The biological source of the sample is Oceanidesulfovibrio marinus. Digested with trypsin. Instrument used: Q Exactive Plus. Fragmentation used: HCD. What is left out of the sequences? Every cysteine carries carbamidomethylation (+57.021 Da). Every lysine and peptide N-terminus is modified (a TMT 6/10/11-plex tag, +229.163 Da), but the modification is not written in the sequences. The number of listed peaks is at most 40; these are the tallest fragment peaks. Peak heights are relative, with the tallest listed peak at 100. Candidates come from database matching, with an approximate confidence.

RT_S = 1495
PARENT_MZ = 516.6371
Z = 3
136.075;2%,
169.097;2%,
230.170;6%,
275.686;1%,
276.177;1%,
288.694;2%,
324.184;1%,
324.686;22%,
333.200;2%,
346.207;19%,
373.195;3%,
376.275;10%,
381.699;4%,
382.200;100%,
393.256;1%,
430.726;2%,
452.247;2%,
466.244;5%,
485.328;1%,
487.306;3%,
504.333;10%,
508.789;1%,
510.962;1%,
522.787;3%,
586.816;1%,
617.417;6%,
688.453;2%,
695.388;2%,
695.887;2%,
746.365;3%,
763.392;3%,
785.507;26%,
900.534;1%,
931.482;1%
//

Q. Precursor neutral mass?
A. First m/z − 1.00728, then × 3: 1546.889 Da.

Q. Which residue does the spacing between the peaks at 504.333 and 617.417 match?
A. The peaks are 113.084 apart, matching leucine or isoleucine (L/I) with residue mass 113.084.

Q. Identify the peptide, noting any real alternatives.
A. RFDDPALQK
Est. probability: 99%

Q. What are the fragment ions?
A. [(376.28, "y1+"), (504.33, "y2+"), (617.42, "y3+"), (688.45, "y4+"), (785.51, "y5+"), (393.26, "y5++"), (900.53, "y6+"), (324.69, "b3++"), (763.39, "b4+"), (382.20, "b4++"), (430.73, "b5++"), (931.48, "b6+"), (466.24, "b6++"), (522.79, "b7++"), (586.82, "b8++"), (487.31, "y2-NH3+"), (746.37, "b4-NH3+"), (373.20, "b4-H2O++"), (510.96, "prec-NH3+++"), (169.10, "int PA"), (230.17, "intact tag")]

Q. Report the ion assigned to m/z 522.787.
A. m/z: 522.787 | Ion: b7++ | Description: the first 7 residues (RFDDPAL), charge 2+

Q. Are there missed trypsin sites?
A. Total missed: 1 (after R1).

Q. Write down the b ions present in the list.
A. b3, b4, b5, b6, b7 and b8.